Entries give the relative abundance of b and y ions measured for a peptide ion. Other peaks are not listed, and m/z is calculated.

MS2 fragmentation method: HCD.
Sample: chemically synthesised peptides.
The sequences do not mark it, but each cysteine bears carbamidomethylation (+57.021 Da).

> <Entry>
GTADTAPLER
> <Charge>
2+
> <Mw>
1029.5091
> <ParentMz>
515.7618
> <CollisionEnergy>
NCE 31
m/z,I(rel),Annotation
159.076,21.8,b2
175.119,11.4,y1
230.114,2.2,b3
293.171,0.8,y5++
304.162,2.5,y2
345.140,8.5,b4
417.246,2.6,y3
446.188,4.4,b5
514.298,100.0,y4
517.225,3.4,b6
585.336,49.5,y5
686.383,55.7,y6
801.410,54.7,y7
872.447,44.1,y8
END

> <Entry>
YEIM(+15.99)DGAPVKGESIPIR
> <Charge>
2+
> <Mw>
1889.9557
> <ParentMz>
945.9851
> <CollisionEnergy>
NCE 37
m/z,I(rel),Annotation
175.119,17.2,y1
288.203,1.5,y2
293.113,62.4,b2
385.256,32.6,y3
406.197,8.7,b3
450.269,7.7,y8++
498.340,5.4,y4
499.803,1.5,y9++
548.330,13.4,y10++
553.233,2.7,b4
583.848,2.1,y11++
585.372,20.7,y5
612.359,6.9,y12++
669.872,2.1,y13++
714.414,6.0,y6
743.390,1.6,y14++
771.436,42.8,y7
799.932,2.1,y15++
899.531,27.9,y8
998.599,7.1,y9
1095.652,100.0,y10
1166.689,7.9,y11
1223.711,29.2,y12
1338.738,13.3,y13
1485.773,1.8,y14
END

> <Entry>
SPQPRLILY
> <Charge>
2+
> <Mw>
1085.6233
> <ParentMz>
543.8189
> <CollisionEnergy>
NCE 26
m/z,I(rel),Annotation
182.081,82.7,y1
185.092,15.1,b2
295.165,44.4,y2
313.151,10.3,b3
340.198,5.1,b6++
396.740,32.6,b7++
451.777,6.5,y7++
453.282,57.5,b8++
500.303,35.8,y8++
566.305,2.5,b5
679.389,11.4,b6
774.487,100.0,y6
792.473,82.8,b7
902.546,30.5,y7
905.557,75.4,b8
999.599,1.7,y8
END

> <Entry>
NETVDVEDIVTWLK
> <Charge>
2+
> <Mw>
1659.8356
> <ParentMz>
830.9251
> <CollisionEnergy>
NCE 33
m/z,I(rel),Annotation
147.113,11.6,y1
244.093,100.0,b2
260.197,13.0,y2
345.140,40.4,b3
444.209,2.0,b4
446.276,27.0,y3
547.324,50.1,y4
559.236,8.6,b5
646.392,19.8,y5
658.304,5.0,b6
759.476,13.6,y6
874.503,21.6,y7
1003.546,47.0,y8
1102.614,28.5,y9
1217.641,83.4,y10
1316.710,32.7,y11
1417.757,34.2,y12
END

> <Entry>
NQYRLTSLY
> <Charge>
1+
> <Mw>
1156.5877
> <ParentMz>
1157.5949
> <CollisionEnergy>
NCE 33
m/z,I(rel),Annotation
243.109,87.8,b2
406.172,33.2,b3
562.273,100.0,b4
675.357,13.8,b5
752.430,13.5,y6
863.437,23.2,b7
915.493,12.3,y7
976.521,66.6,b8
END

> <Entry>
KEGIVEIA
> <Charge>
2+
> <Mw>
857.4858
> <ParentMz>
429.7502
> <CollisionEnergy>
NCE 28
m/z,I(rel),Annotation
203.139,24.7,y2
258.145,8.3,b2
264.163,0.8,b5++
315.166,1.9,b3
328.684,1.3,b6++
385.226,0.2,b7++
428.250,20.3,b4
431.250,0.2,y4
527.319,30.7,b5
656.361,100.0,b6
769.445,11.3,b7
END

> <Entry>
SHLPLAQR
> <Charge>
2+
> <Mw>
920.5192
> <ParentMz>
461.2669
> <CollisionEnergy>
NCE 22
m/z,I(rel),Annotation
175.119,1.1,y1
225.098,52.3,b2
303.178,0.3,y2
310.182,0.9,b6++
338.182,63.2,b3
349.221,1.0,y6++
374.211,1.3,b7++
374.215,1.3,y3
417.751,5.9,y7++
487.299,1.5,y4
548.319,0.4,b5
584.352,100.0,y5
619.356,0.3,b6
697.436,41.4,y6
747.415,0.4,b7
END

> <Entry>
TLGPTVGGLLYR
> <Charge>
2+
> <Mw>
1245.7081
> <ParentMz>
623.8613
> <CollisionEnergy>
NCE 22
m/z,I(rel),Annotation
175.119,2.0,y1
215.139,24.1,b2
272.160,7.2,b3
338.182,3.4,y2
369.213,0.5,b4
389.235,0.1,y7++
439.758,0.6,y8++
451.266,2.7,y3
470.261,1.5,b5
488.285,34.6,y9++
516.795,100.0,y10++
564.350,1.4,y4
569.329,10.5,b6
573.338,4.9,y11++
621.372,6.3,y5
626.351,1.1,b7
678.393,37.4,y6
683.372,0.2,b8
777.462,5.3,y7
796.456,0.5,b9
878.509,2.4,y8
909.540,0.5,b10
975.562,5.7,y9
1032.584,27.3,y10
1072.604,0.4,b11
1145.668,0.1,y11
END

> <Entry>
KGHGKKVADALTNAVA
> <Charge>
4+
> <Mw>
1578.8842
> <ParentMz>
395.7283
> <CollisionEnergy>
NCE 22
m/z,I(rel),Annotation
186.124,0.7,b2
189.123,4.2,y2
323.183,1.0,b3
402.903,5.3,b12+++
440.918,22.9,b13+++
464.597,17.3,b14+++
465.597,1.2,y14+++
496.785,3.9,b10++
553.327,11.0,b11++
603.851,21.1,b12++
629.362,1.1,y13++
660.873,100.0,b13++
696.391,27.0,b14++
697.891,2.0,y14++
END

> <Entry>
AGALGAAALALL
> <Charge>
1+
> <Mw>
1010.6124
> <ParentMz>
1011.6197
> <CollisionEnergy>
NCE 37
m/z,I(rel),Annotation
129.066,8.1,b2
200.103,62.6,b3
245.186,4.6,y2
313.187,54.7,b4
370.208,34.2,b5
441.246,78.0,b6
512.283,100.0,b7
583.320,82.6,b8
696.404,21.2,b9
767.441,3.2,b10
END